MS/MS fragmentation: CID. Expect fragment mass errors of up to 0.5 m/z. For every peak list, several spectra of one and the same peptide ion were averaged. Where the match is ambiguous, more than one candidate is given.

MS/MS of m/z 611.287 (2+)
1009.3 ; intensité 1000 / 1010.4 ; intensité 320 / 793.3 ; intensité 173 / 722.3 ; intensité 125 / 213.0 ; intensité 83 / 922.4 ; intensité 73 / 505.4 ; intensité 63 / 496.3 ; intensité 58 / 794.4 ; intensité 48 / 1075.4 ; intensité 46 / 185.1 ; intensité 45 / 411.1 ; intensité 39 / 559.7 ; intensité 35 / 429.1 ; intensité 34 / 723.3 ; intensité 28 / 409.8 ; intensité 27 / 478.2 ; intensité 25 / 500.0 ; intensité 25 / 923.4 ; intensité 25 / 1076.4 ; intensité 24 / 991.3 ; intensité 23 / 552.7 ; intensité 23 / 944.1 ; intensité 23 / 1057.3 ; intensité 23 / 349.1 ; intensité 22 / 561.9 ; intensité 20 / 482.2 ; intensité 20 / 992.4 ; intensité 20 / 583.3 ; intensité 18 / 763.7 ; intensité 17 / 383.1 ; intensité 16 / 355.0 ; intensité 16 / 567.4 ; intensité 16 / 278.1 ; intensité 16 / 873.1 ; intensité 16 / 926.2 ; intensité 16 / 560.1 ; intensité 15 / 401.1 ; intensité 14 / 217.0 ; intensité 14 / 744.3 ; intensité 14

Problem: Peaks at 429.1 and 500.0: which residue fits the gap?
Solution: Observed 70.9, residue mass 71.0, matched to alanine (A).

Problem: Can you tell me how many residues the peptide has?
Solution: It has 11 residues.

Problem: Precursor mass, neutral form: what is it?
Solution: The value is 1220.559 Da, the product of (m/z − 1.00728) and 2.

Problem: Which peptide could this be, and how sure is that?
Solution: VISEADEEAMK
Posterior probability: 0.99
Not ruled out: none found

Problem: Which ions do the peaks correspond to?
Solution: 1009.3: y9, 1010.4: y9 13C, 793.3: y7, 722.3: y6, 213.0: b2, 922.4: y8, 505.4: y9^2+, 496.3: y9-H2O^2+, 794.4: y7 13C, 1075.4: b10, 185.1: a2, 411.1: b4-H2O, 429.1: b4, 723.3: y6 13C, 478.2: y4, 500.0: b5, 923.4: y8 13C, 1076.4: b10 13C, 991.3: y9-H2O, 552.7: y10-H2O^2+, 1057.3: b10-H2O, 349.1: y3, 561.9: y10^2+, 482.2: b5-H2O, 278.1: y2, 744.3: b7